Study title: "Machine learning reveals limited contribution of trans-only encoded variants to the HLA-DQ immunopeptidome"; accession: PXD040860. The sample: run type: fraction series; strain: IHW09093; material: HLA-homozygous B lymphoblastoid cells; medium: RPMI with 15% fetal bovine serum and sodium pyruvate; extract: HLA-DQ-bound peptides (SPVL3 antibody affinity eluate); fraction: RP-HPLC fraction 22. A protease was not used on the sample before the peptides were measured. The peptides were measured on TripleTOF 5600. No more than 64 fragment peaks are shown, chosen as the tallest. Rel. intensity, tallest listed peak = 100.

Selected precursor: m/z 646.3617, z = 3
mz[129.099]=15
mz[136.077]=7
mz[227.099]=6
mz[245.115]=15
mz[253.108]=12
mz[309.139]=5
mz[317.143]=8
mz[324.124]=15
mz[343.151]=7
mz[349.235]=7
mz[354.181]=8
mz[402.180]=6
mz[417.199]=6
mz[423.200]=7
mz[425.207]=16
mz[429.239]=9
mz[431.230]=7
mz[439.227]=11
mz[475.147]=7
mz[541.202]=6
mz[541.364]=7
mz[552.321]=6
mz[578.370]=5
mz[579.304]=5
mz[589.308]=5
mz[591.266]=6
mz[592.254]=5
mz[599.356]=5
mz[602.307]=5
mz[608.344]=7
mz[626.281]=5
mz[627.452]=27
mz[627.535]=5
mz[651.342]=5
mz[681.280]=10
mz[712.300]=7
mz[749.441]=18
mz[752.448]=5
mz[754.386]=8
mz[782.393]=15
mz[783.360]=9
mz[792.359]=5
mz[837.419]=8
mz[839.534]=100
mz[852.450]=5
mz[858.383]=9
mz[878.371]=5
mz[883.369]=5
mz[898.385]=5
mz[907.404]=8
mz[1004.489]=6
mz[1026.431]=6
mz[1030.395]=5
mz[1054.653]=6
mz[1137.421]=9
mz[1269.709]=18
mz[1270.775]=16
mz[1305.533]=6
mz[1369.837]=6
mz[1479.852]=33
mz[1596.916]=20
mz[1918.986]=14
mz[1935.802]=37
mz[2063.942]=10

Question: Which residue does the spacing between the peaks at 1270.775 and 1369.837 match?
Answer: The spacing comes out at 99.062. That corresponds to valine (V), residue mass 99.068.

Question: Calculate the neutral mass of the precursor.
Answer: With 1.00728 as the proton mass, (m/z − 1.00728) × 3 = 1936.063 Da.

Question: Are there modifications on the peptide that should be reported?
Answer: No, none to report.

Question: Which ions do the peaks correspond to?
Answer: y(7) (839.534); y(13)-H2O (1479.852); y(5) (627.452); y(14) (1596.916); y(13)^2 (749.441); y(11) (1270.775); b(3)-NH3 (324.124); b(7) (782.393); a(7) (754.386); y(16)^3 (608.344); b(4)-NH3 (423.200); y(12) (1369.837); y(9) (1054.653); b(11)-H2O^2 (589.308); y(10)^2 (578.370)

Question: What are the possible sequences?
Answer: NPEVQVDTSKPDILILR
Chance of being right: 0.99
Other contenders: none